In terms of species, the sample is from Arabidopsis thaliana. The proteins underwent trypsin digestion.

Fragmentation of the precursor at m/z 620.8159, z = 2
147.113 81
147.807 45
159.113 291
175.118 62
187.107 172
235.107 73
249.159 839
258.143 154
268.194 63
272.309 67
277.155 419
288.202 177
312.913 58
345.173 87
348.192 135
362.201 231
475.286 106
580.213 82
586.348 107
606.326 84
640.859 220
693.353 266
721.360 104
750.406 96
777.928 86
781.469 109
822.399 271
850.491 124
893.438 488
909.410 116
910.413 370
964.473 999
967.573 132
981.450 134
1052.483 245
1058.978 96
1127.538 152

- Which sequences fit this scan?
  LYAAESMLNTK
Est. probability: 99%
Lower-ranked matches: -

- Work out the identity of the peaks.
  147.113 is y1, 235.107 is YA internal, 249.159 is a2, 277.155 is b2, 345.173 is y3-NH3, 348.192 is b3, 362.201 is y3, 475.286 is y4, 606.326 is y5, 693.353 is y6, 822.399 is y7, 893.438 is y8, 964.473 is y9, 1127.538 is y10

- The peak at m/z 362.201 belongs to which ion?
  It is y3 at m/z 362.201: the last 3 residues (NTK), charge 1+.

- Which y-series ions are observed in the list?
  y1, y3, y4, y5, y6, y7, y8, y9 and y10.

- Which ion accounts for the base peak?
  The ion observed at m/z 964.473 is y9. It represents the last 9 residues (AAESMLNTK), charge 1+.

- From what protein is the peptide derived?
  Guanine nucleotide-binding protein-like NSN1 (NSN1, Q9M8Z5), residues 513 to 523; number of other genes with the same peptide: 2.